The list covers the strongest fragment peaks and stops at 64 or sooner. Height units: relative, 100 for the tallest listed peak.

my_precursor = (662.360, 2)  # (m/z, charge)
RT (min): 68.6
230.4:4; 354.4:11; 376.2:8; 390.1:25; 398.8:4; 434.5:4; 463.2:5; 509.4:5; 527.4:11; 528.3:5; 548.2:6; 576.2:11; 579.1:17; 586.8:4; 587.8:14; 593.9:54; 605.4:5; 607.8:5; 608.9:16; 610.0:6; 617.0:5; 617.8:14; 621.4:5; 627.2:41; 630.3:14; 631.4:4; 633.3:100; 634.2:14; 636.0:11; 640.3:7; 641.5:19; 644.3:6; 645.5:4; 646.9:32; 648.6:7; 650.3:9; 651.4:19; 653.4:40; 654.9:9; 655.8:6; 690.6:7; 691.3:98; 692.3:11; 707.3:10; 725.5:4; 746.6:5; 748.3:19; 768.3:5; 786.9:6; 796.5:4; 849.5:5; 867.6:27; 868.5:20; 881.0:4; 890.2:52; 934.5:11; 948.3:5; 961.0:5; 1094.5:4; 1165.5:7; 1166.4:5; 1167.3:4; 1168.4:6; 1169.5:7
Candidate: [TMT6plex]-C[Carbamidomethyl]WN[Deamidated]GISK[TMT6plex] (confidence 95%)
Modified residues: a TMT 6/10/11-plex tag on the N-terminus, carbamidomethylation on C1, deamidation on N3 and a TMT 6/10/11-plex tag on K7
Molecular formula: C53[13C]8H96N12[15N]2O16S
Cleavages seen: 6 of 6
Species: Mus musculus
Order not fixed by the main ion series: none
What each peak is: 376.2 = y1; 390.1 = b1; 463.2 = y2; 548.2 = a2; 576.2 = b2; 633.3 = y4; 634.2 = y4 M+1; 653.4 = parent-H2O^2; 691.3 = b3; 692.3 = b3 M+1; 748.3 = b4; 934.5 = y6; 948.3 = b6

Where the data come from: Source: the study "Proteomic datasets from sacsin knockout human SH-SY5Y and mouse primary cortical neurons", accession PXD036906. Derived from Mus musculus. The peptides come from proteins digested with trypsin. Fragmentation technique: CID. Low-resolution MS/MS; allow 0.5 m/z on fragment masses.